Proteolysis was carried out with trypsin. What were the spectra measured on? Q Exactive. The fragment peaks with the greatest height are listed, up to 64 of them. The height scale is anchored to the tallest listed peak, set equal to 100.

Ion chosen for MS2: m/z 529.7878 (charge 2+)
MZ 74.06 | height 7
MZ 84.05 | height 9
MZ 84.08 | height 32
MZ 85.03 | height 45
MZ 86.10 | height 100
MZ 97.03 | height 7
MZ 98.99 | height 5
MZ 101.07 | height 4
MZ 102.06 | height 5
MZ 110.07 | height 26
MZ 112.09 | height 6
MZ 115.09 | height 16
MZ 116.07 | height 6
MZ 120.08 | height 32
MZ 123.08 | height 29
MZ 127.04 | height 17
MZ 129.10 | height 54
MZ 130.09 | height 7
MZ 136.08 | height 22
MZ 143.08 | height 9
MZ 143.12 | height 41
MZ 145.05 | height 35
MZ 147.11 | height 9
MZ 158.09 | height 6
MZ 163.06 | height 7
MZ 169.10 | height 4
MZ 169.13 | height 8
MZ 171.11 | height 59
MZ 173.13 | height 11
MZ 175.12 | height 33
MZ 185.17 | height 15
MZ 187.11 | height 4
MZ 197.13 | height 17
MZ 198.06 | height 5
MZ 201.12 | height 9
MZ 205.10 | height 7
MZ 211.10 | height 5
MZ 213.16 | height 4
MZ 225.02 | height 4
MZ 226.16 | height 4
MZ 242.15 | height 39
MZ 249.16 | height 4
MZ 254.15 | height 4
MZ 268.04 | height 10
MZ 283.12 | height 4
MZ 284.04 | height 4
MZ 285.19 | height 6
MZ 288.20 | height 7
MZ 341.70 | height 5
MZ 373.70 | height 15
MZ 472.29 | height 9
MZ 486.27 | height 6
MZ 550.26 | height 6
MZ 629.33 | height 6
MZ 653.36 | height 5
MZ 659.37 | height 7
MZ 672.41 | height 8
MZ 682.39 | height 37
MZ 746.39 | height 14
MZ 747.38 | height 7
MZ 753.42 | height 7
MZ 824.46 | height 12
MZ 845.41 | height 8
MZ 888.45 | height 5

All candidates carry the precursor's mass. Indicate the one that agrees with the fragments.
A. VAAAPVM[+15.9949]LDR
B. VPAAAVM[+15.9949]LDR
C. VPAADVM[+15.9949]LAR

Answer: A
Matched b and y ions per candidate: 7 for A, 3 for B and 2 for C.

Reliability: 0.99
Explained peaks: 175.12: y1 | 550.26: y4 | 746.39: y6 | 373.70: y6++ | 888.45: y8 | 171.11: b2 | 242.15: b3 | 158.09: y1-NH3 | 486.27: y4-CH4SO | 682.39: y6-CH4SO | 341.70: y6-CH4SO++ | 753.42: y7-CH4SO | 824.46: y8-CH4SO | 143.12: a2 | 86.10: immonium L/I | 112.09: immonium R-NH3